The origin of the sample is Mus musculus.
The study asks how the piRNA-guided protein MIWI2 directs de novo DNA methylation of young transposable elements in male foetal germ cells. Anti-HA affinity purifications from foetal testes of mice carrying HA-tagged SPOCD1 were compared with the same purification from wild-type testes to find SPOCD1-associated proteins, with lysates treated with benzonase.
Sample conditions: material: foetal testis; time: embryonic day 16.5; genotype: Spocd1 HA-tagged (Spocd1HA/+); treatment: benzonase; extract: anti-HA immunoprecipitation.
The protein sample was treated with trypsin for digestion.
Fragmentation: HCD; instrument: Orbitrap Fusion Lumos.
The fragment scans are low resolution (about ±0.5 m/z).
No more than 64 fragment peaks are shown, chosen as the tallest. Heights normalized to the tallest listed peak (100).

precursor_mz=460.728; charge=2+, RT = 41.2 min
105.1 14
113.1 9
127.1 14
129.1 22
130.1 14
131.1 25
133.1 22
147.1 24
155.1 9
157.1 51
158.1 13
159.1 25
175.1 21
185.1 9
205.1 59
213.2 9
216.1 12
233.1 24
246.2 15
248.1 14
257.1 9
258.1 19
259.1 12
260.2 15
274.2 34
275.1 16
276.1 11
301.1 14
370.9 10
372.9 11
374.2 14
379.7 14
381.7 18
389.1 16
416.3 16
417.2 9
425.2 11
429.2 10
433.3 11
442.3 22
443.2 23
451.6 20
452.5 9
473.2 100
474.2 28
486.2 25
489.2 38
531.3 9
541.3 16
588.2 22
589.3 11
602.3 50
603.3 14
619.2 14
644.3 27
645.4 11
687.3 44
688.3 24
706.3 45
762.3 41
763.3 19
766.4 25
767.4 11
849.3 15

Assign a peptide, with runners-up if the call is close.
1. ASC[Carbamidomethyl]IDVQK, 0.99

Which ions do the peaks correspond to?
| m/z | ion |
|---|---|
| 129.1 | y1-H2O |
| 131.1 | a2 |
| 147.1 | y1 |
| 159.1 | b2 |
| 257.1 | y2-H2O |
| 258.1 | y2-NH3 |
| 275.1 | y2 |
| 301.1 | b3-H2O |
| 374.2 | y3 |
| 381.7 | y6^2 |
| 425.2 | y7^2 |
| 451.6 | prec-H2O^2 |
| 489.2 | y4 |
| 602.3 | y5 |
| 603.3 | y5 isotope |
| 762.3 | y6 |
| 763.3 | y6 isotope |
| 849.3 | y7 |